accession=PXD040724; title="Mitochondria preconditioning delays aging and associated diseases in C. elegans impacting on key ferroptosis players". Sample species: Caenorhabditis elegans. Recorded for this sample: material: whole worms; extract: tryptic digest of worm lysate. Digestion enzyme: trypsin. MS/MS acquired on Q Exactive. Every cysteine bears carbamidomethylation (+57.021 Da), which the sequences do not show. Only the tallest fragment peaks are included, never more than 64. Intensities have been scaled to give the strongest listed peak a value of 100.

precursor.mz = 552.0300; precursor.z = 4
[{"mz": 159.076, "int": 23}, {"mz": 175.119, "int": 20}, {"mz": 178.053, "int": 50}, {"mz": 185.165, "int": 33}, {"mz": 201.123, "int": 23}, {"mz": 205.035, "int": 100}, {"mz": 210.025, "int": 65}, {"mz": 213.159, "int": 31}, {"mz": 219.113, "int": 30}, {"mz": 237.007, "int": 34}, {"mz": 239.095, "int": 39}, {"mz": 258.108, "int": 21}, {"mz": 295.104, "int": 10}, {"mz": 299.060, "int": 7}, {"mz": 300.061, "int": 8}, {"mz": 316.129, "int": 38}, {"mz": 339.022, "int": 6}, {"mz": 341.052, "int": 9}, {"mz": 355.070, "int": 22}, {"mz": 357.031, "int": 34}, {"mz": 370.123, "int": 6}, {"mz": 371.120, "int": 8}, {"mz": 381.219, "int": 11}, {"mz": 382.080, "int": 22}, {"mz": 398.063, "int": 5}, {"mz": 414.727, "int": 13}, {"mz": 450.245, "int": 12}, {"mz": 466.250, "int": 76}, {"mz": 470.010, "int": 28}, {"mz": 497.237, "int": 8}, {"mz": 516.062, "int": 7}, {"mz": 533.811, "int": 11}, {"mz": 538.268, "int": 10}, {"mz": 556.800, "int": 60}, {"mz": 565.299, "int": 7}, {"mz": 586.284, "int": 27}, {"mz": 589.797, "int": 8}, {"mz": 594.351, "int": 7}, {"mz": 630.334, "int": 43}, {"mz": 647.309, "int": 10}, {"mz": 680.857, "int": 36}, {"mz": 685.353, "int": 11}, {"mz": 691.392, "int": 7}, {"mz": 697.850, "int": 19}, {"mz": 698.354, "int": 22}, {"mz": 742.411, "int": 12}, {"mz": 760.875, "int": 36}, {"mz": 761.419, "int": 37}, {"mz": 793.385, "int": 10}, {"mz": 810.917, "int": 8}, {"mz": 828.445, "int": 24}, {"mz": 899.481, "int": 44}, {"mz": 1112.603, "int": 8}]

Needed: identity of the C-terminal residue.
R, arginine.

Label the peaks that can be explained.
175.119 y1 +R; 466.250 y4 +PGH; 594.351 y5 +K; 828.445 y7 +SF; 414.727 y7++; 899.481 y8 +A; 450.245 y8++; 1112.603 y11 +GGV; 556.800 y11++; 630.334 y12++ +F; 680.857 y13++ +T; 760.875 y14++ +C; 159.076 b2 +AS; 586.284 b7; 685.353 b8 +V; 497.237 b6-H2O; 258.108 internal DAA

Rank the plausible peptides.
ASGLDAAVCTFGGVASFKPGHR
Certainty: 99%
Other possibilities: -

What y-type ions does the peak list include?
y1, y4, y5, y7, y8, y11, y12, y13 and y14.

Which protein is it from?
GHMP kinase C-terminal domain-containing protein (mvk-1, A0A8S4QGK9), residues 444 to 465.

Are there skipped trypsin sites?
None were missed.